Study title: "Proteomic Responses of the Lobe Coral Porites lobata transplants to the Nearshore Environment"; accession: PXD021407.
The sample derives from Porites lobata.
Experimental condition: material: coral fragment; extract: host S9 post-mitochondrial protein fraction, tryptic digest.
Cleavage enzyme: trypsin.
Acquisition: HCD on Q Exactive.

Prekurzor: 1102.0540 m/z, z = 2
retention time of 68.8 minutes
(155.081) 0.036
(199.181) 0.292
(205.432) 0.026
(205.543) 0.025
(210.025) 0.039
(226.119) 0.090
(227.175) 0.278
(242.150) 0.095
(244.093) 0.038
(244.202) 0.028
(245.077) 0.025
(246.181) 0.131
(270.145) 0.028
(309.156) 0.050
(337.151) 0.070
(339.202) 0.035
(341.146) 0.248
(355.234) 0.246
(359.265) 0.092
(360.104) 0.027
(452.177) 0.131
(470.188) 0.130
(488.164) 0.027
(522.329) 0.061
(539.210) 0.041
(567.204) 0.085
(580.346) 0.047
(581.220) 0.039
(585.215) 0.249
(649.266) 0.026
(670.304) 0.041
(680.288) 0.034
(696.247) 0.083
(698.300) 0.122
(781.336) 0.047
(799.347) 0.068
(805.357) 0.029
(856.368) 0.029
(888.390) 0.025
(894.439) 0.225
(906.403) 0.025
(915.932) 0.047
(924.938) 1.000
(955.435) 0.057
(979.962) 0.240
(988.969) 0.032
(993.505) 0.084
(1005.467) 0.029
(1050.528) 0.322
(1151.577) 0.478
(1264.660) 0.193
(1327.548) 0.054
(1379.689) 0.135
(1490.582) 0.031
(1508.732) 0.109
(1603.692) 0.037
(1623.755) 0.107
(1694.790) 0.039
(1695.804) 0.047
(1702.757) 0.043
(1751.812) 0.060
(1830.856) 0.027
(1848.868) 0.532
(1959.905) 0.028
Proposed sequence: ILQPGADEDITGVN(-17.03)GSMYLVK
Estimated probability: 0.70
Alternatives: n/a
Interpreted peaks: 924.938 y18(2+), 1848.868 y18, 1151.577 y11, 1050.528 y10, 199.181 a2, 227.175 b2, 585.215 internal PGADED, 341.146 internal PGAD, 355.234 b3, 979.962 y19-H2O(2+), 894.439 y8, 1264.660 y12, 1379.689 y13, 246.181 y2, 470.188 internal PGADE, 1508.732 y14, 1623.755 y15, 242.150 internal LQ, 359.265 y3, 226.119 internal QP, 993.505 y9, 522.329 y4, 1751.812 y17, 915.932 y18-H2O(2+), 580.346 b6, 1695.804 y16 iso1, 1694.790 y16, 244.093 internal GAD, 155.081 internal PG, 339.202 internal LQP, 988.969 y19(2+), 1959.905 y19-NH3, 1830.856 y18-H2O, 360.104 internal DED, 245.077 internal DE